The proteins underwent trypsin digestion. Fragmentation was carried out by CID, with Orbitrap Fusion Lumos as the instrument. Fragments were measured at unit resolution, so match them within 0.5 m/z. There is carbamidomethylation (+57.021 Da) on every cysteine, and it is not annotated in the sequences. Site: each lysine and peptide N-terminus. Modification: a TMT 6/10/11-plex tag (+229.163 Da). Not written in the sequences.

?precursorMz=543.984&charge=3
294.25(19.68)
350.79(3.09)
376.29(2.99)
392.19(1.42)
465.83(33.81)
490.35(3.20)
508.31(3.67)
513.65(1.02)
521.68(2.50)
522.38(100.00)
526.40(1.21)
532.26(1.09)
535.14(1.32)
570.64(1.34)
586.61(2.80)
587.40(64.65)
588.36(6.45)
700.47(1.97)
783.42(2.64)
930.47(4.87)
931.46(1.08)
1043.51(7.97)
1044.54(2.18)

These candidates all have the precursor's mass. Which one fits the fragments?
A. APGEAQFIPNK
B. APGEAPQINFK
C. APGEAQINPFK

Pick A, APGEAQFIPNK. The matched b and y ions number 9 for A, 2 for B and 3 for C.

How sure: 99%
Ion assignments:
- y3++, 294.25
- y4++, 350.79
- y1, 376.29
- b7++, 465.83
- y2, 490.35
- b8++, 522.38
- y3, 587.40
- y4, 700.47
- b6, 783.42
- b7, 930.47
- b7 isotope, 931.46
- b8, 1043.51
- b8 isotope, 1044.54